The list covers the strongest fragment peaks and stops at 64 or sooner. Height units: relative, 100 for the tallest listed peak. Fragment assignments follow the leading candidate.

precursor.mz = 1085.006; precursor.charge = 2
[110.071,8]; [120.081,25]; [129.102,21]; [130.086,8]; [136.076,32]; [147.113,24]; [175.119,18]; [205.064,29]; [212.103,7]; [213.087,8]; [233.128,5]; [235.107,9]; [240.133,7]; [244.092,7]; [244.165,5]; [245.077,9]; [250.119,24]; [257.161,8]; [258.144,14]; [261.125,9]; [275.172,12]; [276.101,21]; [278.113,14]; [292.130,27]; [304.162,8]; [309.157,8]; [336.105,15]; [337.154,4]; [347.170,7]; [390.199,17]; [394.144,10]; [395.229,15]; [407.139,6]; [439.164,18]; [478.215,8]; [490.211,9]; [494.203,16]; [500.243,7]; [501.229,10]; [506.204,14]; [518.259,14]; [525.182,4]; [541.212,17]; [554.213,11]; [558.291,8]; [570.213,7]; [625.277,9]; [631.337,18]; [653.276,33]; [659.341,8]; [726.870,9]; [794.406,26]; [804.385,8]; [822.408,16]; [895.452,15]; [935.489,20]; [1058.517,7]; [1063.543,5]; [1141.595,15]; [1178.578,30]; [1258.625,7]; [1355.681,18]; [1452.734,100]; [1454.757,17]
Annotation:
- 147.113: y1 +K
- 275.172: y2 +Q
- 390.199: y3 +D
- 518.259: y4 +Q
- 631.337: y5 +I
- 794.406: y6 +Y
- 895.452: y7 +T
- 1058.517: y8 +Y
- 1258.625: y10 +SL
- 1355.681: y11 +P
- 1452.734: y12 +P
- 726.870: y12^2
- 235.107: b2 +YA
- 292.130: b3 +G
- 439.164: b4 +M(ox)
- 570.213: b5 +M
- 129.102: y1-H2O
- 130.086: y1-NH3
- 257.161: y2-H2O
- 258.144: y2-NH3
- 500.243: y4-H2O
- 501.229: y4-NH3
- 506.204: b5-CH4SO
- 653.276: b6-CH4SO
- 205.064: internal GM(ox)
- 244.092: internal QD
- 276.101: internal AGM(ox)
- 336.105: internal GM(ox)M
- 395.229: internal PPSL
- 407.139: internal AGM(ox)M
- 558.291: internal PPSLY
- 659.341: internal PPSLYT
- 120.081: immonium F
- 136.076: immonium Y
Peptide call: YAGM(ox)MFPPSLYTYIQDQK - fairly high, 90%; or YAGMM(ox)FPPSLYTYIQDQK - very low, 10%
Mods: oxidation on M4
Chemical formula: C100H145N21O29S2
Monoisotopic mass: 2167.9959 Da
Bonds covered: 15 of 17
Species: Spodoptera frugiperda
Residues the ladder does not order: Y1-A2, S9-L10

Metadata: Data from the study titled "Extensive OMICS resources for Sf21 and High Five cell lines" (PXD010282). Species in the dataset: Spodoptera frugiperda and Trichoplusia ni. Recorded for this sample: strain: Sf21; material: cells; extract: tryptic peptides, high pH reversed-phase prefractionated; method: MaxQuant Andromeda peak list, HCD FTMS. Protease: trypsin. Charge deconvolution was applied to those fragments whose charge was readable.